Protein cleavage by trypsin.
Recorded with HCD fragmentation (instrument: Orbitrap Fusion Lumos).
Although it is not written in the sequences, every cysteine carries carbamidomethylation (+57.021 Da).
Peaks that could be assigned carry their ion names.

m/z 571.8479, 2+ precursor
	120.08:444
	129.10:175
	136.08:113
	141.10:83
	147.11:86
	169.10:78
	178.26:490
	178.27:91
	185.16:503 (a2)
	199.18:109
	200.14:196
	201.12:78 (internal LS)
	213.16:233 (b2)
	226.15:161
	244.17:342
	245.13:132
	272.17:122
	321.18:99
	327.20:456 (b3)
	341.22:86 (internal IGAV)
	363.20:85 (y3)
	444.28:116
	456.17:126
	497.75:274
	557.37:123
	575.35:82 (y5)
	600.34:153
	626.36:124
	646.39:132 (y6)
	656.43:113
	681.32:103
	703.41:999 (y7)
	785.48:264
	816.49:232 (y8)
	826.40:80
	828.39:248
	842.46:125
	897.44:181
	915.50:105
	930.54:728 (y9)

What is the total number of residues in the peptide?
11 residues.

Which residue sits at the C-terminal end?
It is arginine (R).

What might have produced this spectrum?
IVNIGAVLSTR 0.99

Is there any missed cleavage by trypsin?
No missed cleavages.

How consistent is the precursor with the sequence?
Compared with the calculated m/z (571.8482), the error amounts to -0.6 ppm.

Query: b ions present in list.
b2 and b3.